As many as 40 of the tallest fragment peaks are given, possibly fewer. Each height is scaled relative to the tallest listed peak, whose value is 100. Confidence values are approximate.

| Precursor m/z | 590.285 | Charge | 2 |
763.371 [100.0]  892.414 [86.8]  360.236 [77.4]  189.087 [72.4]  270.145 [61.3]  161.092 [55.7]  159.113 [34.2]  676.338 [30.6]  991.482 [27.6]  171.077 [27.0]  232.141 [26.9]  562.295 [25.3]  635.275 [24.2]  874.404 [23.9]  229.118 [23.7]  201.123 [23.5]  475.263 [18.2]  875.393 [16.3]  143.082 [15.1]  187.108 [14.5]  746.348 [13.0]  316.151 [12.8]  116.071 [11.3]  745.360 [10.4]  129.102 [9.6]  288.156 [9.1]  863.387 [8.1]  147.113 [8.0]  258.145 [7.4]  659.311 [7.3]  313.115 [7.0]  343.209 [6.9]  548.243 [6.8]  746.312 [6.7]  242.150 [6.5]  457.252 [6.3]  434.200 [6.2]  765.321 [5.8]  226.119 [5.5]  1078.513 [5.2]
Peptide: TSVESNSN[+0.9840]GRK
Match confidence: very strong, 99%
Share of listed intensity explained: 85%
Backbone bonds with an ion: 9 of 10
Protein: Pleckstrin (PLEK, P08567)
Protein positions: 298-308
Taxon: Homo sapiens
Measured neutral mass: 1178.555 Da
Order not shown by the fragments: G9-R10
Assigned peaks:
147.113	y1
360.236	y3
475.263	y4
562.295	y5
676.338	y6
763.371	y7
892.414	y8
991.482	y9
1078.513	y10
189.087	b2
288.156	b3
129.102	y1-H2O
343.209	y3-NH3
457.252	y4-H2O
659.311	y6-NH3
745.360	y7-H2O
746.348	y7-NH3
874.404	y8-H2O
875.393	y8-NH3
171.077	b2-H2O
270.145	b3-H2O
161.092	a2
159.113	internal-SV-CO
187.108	internal-SV
201.123	internal-VE-CO
229.118	internal-VE
316.151	internal-SVE

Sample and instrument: Sample species: Homo sapiens. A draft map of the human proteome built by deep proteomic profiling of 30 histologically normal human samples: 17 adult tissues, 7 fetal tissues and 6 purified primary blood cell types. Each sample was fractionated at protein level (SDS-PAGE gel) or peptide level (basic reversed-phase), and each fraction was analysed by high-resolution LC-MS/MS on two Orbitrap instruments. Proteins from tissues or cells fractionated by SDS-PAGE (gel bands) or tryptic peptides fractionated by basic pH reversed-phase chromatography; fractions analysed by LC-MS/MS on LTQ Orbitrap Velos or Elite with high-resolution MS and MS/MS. Sample conditions: clinical group: histologically normal; time: adult; material: monocytes; extract: basic reversed-phase peptide fractionation; method: basic reversed-phase fractionation, LTQ Orbitrap Velos; fraction: 16. Peptides were fragmented with HCD.